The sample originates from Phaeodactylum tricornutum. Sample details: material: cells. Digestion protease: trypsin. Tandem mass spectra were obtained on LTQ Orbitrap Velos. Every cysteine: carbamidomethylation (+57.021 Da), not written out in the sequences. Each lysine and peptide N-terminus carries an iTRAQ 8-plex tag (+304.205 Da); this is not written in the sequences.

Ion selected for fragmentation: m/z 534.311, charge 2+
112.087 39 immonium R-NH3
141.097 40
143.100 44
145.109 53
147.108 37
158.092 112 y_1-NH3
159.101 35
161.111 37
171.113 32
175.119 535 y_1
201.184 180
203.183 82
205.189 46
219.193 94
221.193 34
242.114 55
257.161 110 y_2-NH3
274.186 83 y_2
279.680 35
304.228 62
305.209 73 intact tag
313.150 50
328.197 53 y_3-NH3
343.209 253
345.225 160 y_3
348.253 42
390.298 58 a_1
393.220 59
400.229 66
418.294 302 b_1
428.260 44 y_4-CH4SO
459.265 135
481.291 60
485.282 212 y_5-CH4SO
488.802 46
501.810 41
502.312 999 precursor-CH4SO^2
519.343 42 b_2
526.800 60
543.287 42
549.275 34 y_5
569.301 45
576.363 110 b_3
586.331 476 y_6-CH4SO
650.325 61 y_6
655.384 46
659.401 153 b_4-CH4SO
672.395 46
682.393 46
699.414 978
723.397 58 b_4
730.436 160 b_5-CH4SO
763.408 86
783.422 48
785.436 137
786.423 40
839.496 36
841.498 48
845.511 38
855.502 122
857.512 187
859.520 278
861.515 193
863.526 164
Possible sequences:
  LTGM[Oxidation]AVR, 0.99
Mods: oxidation on M4 | Theoretical neutral mass: 1066.6112 Da | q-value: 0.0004 | Organism: Phaeodactylum tricornutum | Order not fixed by the main ion series: none